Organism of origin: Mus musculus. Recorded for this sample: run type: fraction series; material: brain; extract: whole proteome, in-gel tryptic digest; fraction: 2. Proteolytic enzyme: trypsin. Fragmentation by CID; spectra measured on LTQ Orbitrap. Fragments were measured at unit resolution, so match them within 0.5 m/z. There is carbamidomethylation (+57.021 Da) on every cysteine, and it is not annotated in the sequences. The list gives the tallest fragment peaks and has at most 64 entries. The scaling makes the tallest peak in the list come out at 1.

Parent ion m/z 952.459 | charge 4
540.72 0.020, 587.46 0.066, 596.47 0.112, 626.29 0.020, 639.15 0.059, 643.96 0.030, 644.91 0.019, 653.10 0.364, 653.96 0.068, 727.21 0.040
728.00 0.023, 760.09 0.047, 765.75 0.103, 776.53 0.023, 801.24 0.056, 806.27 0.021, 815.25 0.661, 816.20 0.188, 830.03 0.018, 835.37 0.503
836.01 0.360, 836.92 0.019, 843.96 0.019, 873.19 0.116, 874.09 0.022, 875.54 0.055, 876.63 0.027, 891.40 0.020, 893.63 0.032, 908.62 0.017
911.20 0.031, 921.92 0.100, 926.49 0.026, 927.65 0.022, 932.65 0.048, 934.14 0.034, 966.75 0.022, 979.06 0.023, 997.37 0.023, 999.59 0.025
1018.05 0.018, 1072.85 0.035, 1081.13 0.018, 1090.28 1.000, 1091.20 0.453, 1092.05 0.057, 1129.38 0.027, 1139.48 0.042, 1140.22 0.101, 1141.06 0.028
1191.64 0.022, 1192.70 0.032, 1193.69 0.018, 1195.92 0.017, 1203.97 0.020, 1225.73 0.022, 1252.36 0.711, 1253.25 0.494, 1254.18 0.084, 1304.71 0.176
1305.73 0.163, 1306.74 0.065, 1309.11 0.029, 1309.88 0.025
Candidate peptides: {"SDVTHHVVTSQLPQVPSGAGSRPVGEQEEEEYETK": "fairly high, 90%"}
Elemental formula: C161H252N46O61
Theoretical neutral mass: 3805.8031 Da
Matched intensity: 43%
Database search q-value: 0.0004
From protein: E3 ubiquitin-protein ligase HECTD1 (Hectd1, Q69ZR2)
Protein's organism: Mus musculus
Order taken from the database: S1-V7, T9-Q11, P13-Q14, P16-G20, S21-K35
Ions assigned:
y21 2+ 1139.48
y23 2+ 1252.36
y23 3+ 835.37
y24 3+ 873.19
b7 776.53
b8 875.54
b11 1191.64
b11 2+ 596.47
b12 1304.71
b12 2+ 653.10
b14 2+ 765.75
b15 2+ 815.25
b20 2+ 999.59
b8 isotope 876.63
b12 isotope 1305.73